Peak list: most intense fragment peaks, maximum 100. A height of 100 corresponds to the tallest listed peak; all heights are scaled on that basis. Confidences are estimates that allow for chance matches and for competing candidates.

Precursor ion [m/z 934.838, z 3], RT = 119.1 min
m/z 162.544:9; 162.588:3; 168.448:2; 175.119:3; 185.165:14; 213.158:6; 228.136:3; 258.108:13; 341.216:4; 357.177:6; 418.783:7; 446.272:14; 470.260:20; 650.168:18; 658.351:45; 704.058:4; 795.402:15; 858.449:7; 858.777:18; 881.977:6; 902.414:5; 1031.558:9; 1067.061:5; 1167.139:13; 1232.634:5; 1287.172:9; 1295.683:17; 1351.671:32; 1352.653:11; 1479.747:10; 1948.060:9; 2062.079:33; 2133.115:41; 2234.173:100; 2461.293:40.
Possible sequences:
#1 IVQEVTAEAVAVLKGEQELHPDTAVR, probability 99%
Formula: C122H204N34O41
Calculated mass: 2801.4923 Da
Bond coverage: 13 of 25
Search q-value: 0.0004
Measured neutral mass: 2801.492 Da
What each peak is: [(175.119, "y1"), (185.165, "a2"), (213.158, "b2"), (228.136, "int VQ"), (258.108, "int QE"), (341.216, "b3"), (357.177, "int VQE"), (446.272, "y4"), (470.260, "b4"), (658.351, "y6"), (795.402, "y7"), (881.977, "y16^2"), (1031.558, "y19^2"), (1067.061, "y20^2"), (1167.139, "y22^2"), (1287.172, "y24-17^2"), (1295.683, "y24^2"), (1351.671, "y12"), (1479.747, "y13"), (2062.079, "y19"), (2133.115, "y20"), (2234.173, "y21")]

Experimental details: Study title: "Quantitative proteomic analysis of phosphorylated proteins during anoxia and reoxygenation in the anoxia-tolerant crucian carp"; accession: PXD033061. The biological material was derived from Carassius carassius. Sample conditions: material: brain; extract: phosphopeptides (TiO2 enrichment). Enzyme: trypsin. Spectrometer: Q Exactive.